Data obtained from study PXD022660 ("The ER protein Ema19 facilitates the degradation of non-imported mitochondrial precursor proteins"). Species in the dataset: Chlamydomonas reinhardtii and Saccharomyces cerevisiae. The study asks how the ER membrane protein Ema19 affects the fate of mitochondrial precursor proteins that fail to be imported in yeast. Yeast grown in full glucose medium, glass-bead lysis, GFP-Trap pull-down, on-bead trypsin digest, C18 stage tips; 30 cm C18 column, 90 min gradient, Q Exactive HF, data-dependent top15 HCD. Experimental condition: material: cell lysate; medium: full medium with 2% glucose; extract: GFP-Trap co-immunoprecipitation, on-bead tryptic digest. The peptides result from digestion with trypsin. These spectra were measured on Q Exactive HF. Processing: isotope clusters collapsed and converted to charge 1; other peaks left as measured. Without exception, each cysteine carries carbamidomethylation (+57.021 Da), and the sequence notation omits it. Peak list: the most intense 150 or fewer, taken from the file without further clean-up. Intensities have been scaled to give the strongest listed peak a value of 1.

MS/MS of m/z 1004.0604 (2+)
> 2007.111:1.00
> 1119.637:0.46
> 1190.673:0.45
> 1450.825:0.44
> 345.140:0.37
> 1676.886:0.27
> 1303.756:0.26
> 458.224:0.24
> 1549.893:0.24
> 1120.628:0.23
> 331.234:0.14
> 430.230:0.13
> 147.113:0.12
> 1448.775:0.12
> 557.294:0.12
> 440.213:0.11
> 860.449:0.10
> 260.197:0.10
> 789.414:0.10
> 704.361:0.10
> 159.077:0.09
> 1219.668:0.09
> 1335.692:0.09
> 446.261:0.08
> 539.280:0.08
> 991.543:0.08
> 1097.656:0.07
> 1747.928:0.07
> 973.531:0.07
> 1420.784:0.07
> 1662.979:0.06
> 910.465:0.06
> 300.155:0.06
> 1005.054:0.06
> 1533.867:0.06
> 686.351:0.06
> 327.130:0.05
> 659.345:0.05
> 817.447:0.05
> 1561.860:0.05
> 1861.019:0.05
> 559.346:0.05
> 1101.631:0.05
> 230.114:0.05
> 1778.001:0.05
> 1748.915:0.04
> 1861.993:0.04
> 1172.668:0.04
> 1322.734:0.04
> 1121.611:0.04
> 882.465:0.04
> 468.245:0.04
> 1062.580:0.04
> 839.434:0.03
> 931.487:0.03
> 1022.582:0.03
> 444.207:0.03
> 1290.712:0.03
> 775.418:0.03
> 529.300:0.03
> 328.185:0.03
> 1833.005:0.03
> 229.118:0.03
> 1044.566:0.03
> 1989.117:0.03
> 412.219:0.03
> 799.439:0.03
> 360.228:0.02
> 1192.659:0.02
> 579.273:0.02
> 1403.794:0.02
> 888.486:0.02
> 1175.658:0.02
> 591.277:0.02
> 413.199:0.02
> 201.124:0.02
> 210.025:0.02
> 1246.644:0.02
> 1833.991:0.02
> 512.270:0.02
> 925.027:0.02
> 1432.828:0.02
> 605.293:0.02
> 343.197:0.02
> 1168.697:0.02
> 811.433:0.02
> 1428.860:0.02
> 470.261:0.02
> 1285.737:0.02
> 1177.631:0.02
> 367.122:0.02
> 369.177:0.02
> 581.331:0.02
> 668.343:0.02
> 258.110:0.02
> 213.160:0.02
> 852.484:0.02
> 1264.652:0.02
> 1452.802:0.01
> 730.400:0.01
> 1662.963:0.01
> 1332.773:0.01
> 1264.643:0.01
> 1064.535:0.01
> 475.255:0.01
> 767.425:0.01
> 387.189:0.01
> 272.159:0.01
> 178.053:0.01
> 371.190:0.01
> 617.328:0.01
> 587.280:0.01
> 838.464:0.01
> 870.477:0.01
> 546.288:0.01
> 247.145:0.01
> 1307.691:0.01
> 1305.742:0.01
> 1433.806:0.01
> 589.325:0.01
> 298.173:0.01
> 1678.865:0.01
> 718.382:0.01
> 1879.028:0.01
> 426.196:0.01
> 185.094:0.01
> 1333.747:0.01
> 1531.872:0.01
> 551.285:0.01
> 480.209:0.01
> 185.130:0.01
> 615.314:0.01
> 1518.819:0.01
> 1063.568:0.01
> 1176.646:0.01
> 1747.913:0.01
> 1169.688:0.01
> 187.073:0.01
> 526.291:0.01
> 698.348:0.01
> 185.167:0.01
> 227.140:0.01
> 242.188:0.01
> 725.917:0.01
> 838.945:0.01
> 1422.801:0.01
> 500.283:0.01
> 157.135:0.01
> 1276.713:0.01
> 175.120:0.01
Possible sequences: unknown
Precursor neutral mass: 2006.106 Da